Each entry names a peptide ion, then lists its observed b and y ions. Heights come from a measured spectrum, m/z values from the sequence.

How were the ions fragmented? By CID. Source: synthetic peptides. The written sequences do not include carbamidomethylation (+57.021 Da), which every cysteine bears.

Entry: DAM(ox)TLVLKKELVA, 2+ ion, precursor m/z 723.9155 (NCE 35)
302.207	3	y3
334.107	9	b3
435.154	17	b4
444.747	3	b8++
506.842	13	y9++
508.794	6	b9++
548.238	42	b5
557.366	6	y10++
559.345	35	y5
573.315	16	b10++
629.857	83	b11++
630.883	16	y11++
647.307	77	b6
666.402	52	y12++
679.392	100	b12++
687.440	44	y6
760.391	28	b7
800.524	48	y7
888.486	4	b8
899.592	52	y8
1012.677	10	y9
1016.581	14	b9
1113.724	9	y10
1145.623	8	b10
1258.708	5	b11
1260.760	1	y11

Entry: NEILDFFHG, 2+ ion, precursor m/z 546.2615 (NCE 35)
213.098	1	y2
244.093	44	b2
357.177	72	b3
360.167	7	y3
424.719	2	y7++
470.261	18	b4
489.240	3	y8++
507.235	15	y4
508.745	7	b8++
585.288	6	b5
622.262	38	y5
732.356	2	b6
735.346	100	y6
848.430	76	y7
879.425	2	b7

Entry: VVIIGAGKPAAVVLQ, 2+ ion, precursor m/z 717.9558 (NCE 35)
260.160	12	y2
312.228	7	b3
359.229	15	y3
369.747	1	b8++
425.312	7	b4
458.297	5	y4
482.334	6	b5
489.311	5	b11++
529.334	3	y5
538.845	47	b12++
553.371	17	b6
562.345	4	y12++
588.379	100	b13++
610.392	7	b7
618.887	4	y13++
644.921	38	b14++
697.424	25	y7
738.487	22	b8
825.519	5	y8
882.541	17	y9
906.577	5	b10
953.578	7	y10
977.614	19	b11
1010.599	18	y11
1076.683	70	b12
1123.683	4	y12
1175.751	62	b13
1288.835	36	b14

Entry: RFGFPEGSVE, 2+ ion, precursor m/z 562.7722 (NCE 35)
247.129	19	y2
304.177	2	b2
334.161	2	y3
361.198	2	b3
367.685	4	b6++
391.182	8	y4
439.711	10	b8++
489.246	100	b9++
508.267	67	b4
520.225	4	y5
605.319	2	b5
617.278	60	y6
734.362	15	b6
764.346	4	y7
791.383	8	b7
821.368	2	y8
878.416	42	b8
977.484	71	b9

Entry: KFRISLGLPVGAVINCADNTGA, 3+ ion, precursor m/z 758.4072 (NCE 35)
248.124	1	y3
362.167	1	y4
373.240	3	b6++
401.750	4	b7++
432.272	2	b3
458.292	83	b8++
477.194	2	y5
506.819	5	b9++
545.356	3	b4
548.231	1	y6
556.353	40	b10++
584.864	6	b11++
620.382	100	b12++
632.388	2	b5
669.916	73	b13++
708.262	7	y7
726.458	66	b14++
745.472	2	b6
783.480	13	b15++
802.493	3	b7
822.305	16	y8
863.495	5	b16++
899.014	16	b17++
915.577	7	b8
935.389	17	y9
956.527	21	b18++
999.525	3	y20++
1013.549	29	b19++
1034.457	28	y10
1064.073	40	b20++
1073.060	2	y21++
1092.583	7	b21++
1105.494	2	y11
1162.516	12	y12
1358.637	22	y14

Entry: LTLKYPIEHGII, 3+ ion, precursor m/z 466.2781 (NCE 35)
132.102	1	y1
215.139	17	b2
245.186	2	y2
302.207	1	y3
310.194	3	b5++
358.721	12	b6++
389.727	9	y7++
415.263	3	b7++
439.266	3	y4
535.306	8	y9++
548.313	2	b9++
568.309	12	y5
576.824	19	b10++
591.848	100	y10++
619.381	10	b5
633.366	91	b11++
642.372	62	y11++
681.393	1	y6
716.434	2	b6
778.446	2	y7
941.509	3	y8

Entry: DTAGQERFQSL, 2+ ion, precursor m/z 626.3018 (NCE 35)
217.082	2	b2
219.134	23	y2
288.119	2	b3
345.140	4	b4
347.193	7	y3
453.209	3	b8++
473.199	11	b5
482.746	4	y8++
494.261	12	y4
517.239	37	b9++
518.265	41	y9++
560.755	100	b10++
568.788	6	y10++
602.242	12	b6
650.362	15	y5
758.343	26	b7
779.405	24	y6
905.411	24	b8
907.463	8	y7
964.485	20	y8
1033.470	84	b9
1035.522	8	y9
1120.502	2	b10

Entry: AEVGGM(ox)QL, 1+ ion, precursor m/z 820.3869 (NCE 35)
260.160	3	y2
407.196	8	y3
464.217	6	y4
521.239	29	y5
561.234	28	b6
620.307	100	y6
689.292	52	b7
749.350	2	y7

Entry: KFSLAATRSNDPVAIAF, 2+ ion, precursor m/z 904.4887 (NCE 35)
596.309	4	b11++
617.366	14	y6
618.361	7	b6
644.836	2	b12++
666.849	1	y13++
694.370	14	b13++
719.409	2	b7
723.391	3	y14++
729.889	43	b14++
732.393	2	y7
766.907	2	y15++
786.431	100	b15++
821.949	92	b16++
840.441	3	y16++
846.436	2	y8
875.510	4	b8
962.542	1	b9
1076.585	3	b10
1089.569	3	y10
1190.616	3	y11
1191.612	32	b11
1261.654	3	y12
1332.691	2	y13
1387.733	2	b13
1458.770	2	b14
1532.807	1	y15

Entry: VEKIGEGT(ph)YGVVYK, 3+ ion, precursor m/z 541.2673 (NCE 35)
229.118	15	b2
310.176	8	y2
357.213	6	b3
409.245	8	y3
447.702	4	b8++
455.210	13	y7++
470.297	6	b4
483.720	26	y8++
508.313	8	y4
527.319	4	b5
529.234	28	b9++
565.334	8	y5
576.752	4	y10++
633.294	9	y11++
656.361	6	b6
656.813	4	b12++
697.342	100	y12++
713.383	4	b7
761.863	40	y13++
966.433	4	y8

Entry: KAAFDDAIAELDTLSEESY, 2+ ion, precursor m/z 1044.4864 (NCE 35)
398.156	4	y3
418.245	3	b4
516.753	1	b10++
527.198	4	y4
533.272	6	b5
573.295	2	b11++
614.230	26	y5
630.809	3	b12++
648.299	10	b6
681.333	6	b13++
719.336	17	b7
727.314	12	y6
737.875	3	b14++
781.391	8	b15++
828.362	21	y7
832.420	100	b8
845.912	19	b16++
903.457	53	b9
910.433	29	b17++
943.389	28	y8
953.949	74	b18++
1032.500	44	b10
1056.473	11	y9
1145.584	71	b11
1185.516	28	y10
1256.553	60	y11
1260.611	39	b12
1361.658	22	b13
1369.637	10	y12
1440.674	3	y13
1474.742	95	b14
1555.701	1	y14
1561.774	19	b15
1670.728	2	y15
1690.817	14	b16
1817.796	3	y16
1819.860	2	b17
1888.833	1	y17

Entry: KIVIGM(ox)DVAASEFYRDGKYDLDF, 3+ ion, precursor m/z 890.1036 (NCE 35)
281.113	2	y2
341.255	5	b3
394.197	4	y3
436.749	4	b8++
454.339	11	b4
472.268	2	b9++
507.786	4	b10++
509.224	2	y4
511.360	4	b5
564.770	2	y9++
646.301	4	y10++
658.396	2	b6
672.288	5	y5
689.358	2	b13++
719.836	14	y11++
770.889	5	b14++
773.423	16	b7
784.357	5	y12++
800.383	2	y6
827.873	4	y13++
848.940	14	b15++
857.404	25	y7
863.391	21	y14++
872.491	34	b8
898.910	5	y15++
906.453	25	b16++
934.964	11	b17++
943.528	16	b9
948.444	20	y16++
972.431	5	y8
999.012	36	b18++
1005.958	9	y17++
1014.565	9	b10
1079.475	14	y18++
1080.543	16	b19++
1101.597	4	b11
1107.986	87	y19++
1128.532	7	y9
1138.057	25	b20++
1164.528	71	y20++
1194.599	5	b21++
1214.062	100	y21++
1230.640	7	b12
1252.112	4	b22++
1270.604	37	y22++
1291.595	5	y10
1377.708	2	b13
1438.664	4	y11
1567.706	2	y12
1654.738	4	y13
1725.776	2	y14